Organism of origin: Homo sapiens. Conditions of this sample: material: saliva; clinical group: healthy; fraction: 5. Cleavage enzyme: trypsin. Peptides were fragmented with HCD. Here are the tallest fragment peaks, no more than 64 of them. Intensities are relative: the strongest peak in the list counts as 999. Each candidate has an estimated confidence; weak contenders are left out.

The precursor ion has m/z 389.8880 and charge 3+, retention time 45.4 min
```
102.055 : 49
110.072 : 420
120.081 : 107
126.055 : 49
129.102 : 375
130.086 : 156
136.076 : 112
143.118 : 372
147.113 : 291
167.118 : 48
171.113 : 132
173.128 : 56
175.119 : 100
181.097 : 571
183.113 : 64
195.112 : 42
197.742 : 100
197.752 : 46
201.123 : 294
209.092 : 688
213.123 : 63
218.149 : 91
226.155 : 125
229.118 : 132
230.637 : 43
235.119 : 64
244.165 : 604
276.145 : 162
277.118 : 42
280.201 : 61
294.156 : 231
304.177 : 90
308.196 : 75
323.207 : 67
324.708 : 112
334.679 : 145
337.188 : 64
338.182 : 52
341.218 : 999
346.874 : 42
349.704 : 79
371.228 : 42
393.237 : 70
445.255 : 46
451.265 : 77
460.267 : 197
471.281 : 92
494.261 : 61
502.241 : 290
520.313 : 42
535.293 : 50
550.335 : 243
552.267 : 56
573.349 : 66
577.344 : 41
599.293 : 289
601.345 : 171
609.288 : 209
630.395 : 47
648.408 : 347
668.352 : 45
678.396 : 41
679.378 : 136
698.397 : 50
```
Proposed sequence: EPGVHPPIPPK
Estimated confidence: very high
Molecular formula: C55H86N14O14 | Precursor mass error: -2.2 ppm | Intensity explained: 56% | Bond coverage: 7 of 10 | From protein: Sciellin (SCEL, O95171) | Position in protein: 183-193 | Neutral mass: 1166.642 Da
Annotated peaks: 147.113: y1, 244.165: y2, 341.218: y3, 171.113: y3^2, 648.408: y6, 324.708: y6^2, 393.237: y7^2, 471.281: y9^2, 346.874: y10^3, 129.102: y1-18, 130.086: y1-17, 226.155: y2-18, 323.207: y3-18, 209.092: b2-18, 502.241: b5-18, 599.293: b6-18, 102.055: a1, 167.118: int. PP-28, 195.112: int. PP, 235.119: int. HP, 294.156: int. GVH, 308.196: int. PPI, 445.255: int. HPPI, 110.072: imm. H